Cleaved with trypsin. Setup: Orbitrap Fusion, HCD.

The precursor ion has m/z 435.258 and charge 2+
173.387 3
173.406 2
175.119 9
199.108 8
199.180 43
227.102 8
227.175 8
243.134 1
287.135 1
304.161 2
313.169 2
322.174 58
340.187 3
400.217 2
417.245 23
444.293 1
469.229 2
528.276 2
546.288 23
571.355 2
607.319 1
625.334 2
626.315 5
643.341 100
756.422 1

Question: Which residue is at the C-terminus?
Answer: Arginine (R).

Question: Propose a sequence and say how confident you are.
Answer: IIPELER
Assignment confidence: confident

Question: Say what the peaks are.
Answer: 175.119 -> y1, 304.161 -> y2, 417.245 -> y3, 546.288 -> y4, 643.341 -> y5, 322.174 -> y5^2+, 756.422 -> y6, 227.175 -> b2, 287.135 -> y2-NH3, 400.217 -> y3-NH3, 528.276 -> y4-H2O, 625.334 -> y5-H2O, 626.315 -> y5-NH3, 313.169 -> y5-H2O^2+, 199.180 -> a2, 199.108 -> int. PE-CO, 227.102 -> int. PE, 243.134 -> int. EL, 340.187 -> int. IPE, 469.229 -> int. PELE

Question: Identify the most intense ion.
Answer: The peak at m/z 643.341 is the ion y5, which here means the last 5 residues (PELER), charge 1+.